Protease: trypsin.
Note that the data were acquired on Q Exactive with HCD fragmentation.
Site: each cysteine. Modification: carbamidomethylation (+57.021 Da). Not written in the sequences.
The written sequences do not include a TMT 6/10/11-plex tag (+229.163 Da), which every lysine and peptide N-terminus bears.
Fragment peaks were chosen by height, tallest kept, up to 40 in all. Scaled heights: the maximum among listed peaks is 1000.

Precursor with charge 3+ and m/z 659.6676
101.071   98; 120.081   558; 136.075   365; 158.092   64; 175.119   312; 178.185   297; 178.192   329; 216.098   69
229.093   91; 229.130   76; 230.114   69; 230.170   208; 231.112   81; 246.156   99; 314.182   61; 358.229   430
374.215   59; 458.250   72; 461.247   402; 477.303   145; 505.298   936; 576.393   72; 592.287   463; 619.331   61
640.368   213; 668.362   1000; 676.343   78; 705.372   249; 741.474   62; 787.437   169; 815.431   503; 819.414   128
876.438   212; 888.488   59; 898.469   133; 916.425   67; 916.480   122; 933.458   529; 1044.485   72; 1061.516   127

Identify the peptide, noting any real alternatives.
QFYFTQGGNLMSQAR (99%)

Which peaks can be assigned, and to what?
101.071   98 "immonium Q"; 120.081   558 "immonium F"; 136.075   365 "immonium Y"; 158.092   64 "y(1)-NH3"; 175.119   312 "y(1)"; 178.185   297 "?"; 178.192   329 "?"; 216.098   69 "int. SQ"
229.093   91 "int. GGN"; 229.130   76 "y(2)-NH3"; 230.114   69 "int. TQ"; 230.170   208 "cleaved tag"; 231.112   81 "?"; 246.156   99 "y(2)"; 314.182   61 "?"; 358.229   430 "b(1)"
374.215   59 "y(3)"; 458.250   72 "?"; 461.247   402 "y(4)"; 477.303   145 "a(2)"; 505.298   936 "b(2)"; 576.393   72 "?"; 592.287   463 "y(5)"; 619.331   61 "?"
640.368   213 "a(3)"; 668.362   1000 "b(3)"; 676.343   78 "?"; 705.372   249 "y(6)"; 741.474   62 "?"; 787.437   169 "a(4)"; 815.431   503 "b(4)"; 819.414   128 "y(7)"
876.438   212 "y(8)"; 888.488   59 "a(5)"; 898.469   133 "b(5)-H2O"; 916.425   67 "y(9)-NH3"; 916.480   122 "b(5)"; 933.458   529 "y(9)"; 1044.485   72 "y(10)-NH3"; 1061.516   127 "y(10)"

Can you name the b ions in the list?
b1, b2, b3, b4 and b5.

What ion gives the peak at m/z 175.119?
It is y(1) at m/z 175.119: the last residue (R), charge 1+.